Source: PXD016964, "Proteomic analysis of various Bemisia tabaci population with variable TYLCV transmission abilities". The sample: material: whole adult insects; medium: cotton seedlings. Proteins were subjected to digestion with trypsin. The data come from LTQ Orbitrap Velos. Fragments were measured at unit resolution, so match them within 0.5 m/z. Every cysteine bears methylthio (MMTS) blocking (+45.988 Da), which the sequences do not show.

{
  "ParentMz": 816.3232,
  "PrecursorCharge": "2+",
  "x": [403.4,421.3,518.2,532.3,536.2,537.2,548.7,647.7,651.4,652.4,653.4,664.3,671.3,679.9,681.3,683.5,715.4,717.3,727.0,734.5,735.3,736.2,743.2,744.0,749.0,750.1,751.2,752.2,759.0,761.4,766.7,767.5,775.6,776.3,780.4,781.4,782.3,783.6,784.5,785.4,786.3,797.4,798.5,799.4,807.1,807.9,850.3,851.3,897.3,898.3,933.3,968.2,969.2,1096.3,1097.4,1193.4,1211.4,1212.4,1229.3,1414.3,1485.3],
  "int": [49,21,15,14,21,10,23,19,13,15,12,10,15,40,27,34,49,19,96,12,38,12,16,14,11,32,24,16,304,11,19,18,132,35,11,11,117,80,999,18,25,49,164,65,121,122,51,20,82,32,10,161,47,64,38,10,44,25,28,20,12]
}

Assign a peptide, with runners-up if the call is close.
DSAM(+15.99)DKADTCEGQAK, probability 99%

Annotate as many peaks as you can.
y4 at 403.4, b5 at 536.2, y10^2 at 548.7, y12^2 at 679.9, y6 at 681.3, y13^2 at 715.4, b7 at 735.3, b7 13C at 736.2, y14^2 at 759.0, y7 at 782.3, precursor-H2O^2 at 807.1, b8 at 850.3, b8 13C at 851.3, y8 at 897.3, y8 13C at 898.3, y9 at 968.2, y9 13C at 969.2, y10 at 1096.3, y10 13C at 1097.4, b11 at 1229.3

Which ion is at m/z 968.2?
At m/z 968.2 the ion is y9, which denotes the last 9 residues (ADTCEGQAK), charge 1+.

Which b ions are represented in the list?
b5, b7, b8 and b11.

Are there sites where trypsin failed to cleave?
It contains 1, located after K6.

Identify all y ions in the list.
y4, y6, y7, y8, y9, y10, y12, y13 and y14.